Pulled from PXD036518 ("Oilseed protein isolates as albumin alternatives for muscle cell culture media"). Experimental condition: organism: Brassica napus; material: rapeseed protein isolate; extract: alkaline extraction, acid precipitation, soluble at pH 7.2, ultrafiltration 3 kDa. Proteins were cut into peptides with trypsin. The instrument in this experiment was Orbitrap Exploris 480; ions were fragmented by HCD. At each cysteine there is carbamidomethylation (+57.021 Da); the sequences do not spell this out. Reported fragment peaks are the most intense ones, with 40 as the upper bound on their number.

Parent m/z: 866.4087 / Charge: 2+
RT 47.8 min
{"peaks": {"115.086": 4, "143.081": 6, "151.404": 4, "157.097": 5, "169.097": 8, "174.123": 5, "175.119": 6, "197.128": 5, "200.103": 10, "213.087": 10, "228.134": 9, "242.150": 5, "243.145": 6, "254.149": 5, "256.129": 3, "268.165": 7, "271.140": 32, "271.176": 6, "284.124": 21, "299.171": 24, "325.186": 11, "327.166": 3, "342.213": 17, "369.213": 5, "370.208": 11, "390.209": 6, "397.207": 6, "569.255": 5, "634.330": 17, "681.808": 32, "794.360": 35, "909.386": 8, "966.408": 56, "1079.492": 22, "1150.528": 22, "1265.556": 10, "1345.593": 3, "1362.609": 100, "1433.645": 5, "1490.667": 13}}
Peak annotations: y1 +R (175.119), y3 +SQ (390.209), y5 +PF (634.330), y6 +C (794.360), y7 +D (909.386), y8 +G (966.408), y9 +L (1079.492), y10 +A (1150.528), y11 +D (1265.556), y12 +P (1362.609), y12²⁺ (681.808), y13 +A (1433.645), y14 +G (1490.667), b2 +AA (143.081), b3 +V (242.150), b4 +G (299.171), b5 +A (370.208), y12-NH3 (1345.593), a2 (115.086), a4 (271.176), a5 (342.213), internal VG (157.097), internal AP (169.097), internal PD (213.087), internal AVG (228.134), internal APD (284.124), internal VGAP (325.186), internal PDAL (397.207), internal PDALGD (569.255)
Best candidate: AAVGAPDALGDCPFSQR
Chance of being right: 0.99
Monoisotopic mass: 1730.8046 Da
Precursor mass error: -1.0 ppm
Cleavages seen: 13 of 16
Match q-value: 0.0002
Observed mass: 1730.803 Da
Order taken from the database: P13-F14, S15-Q16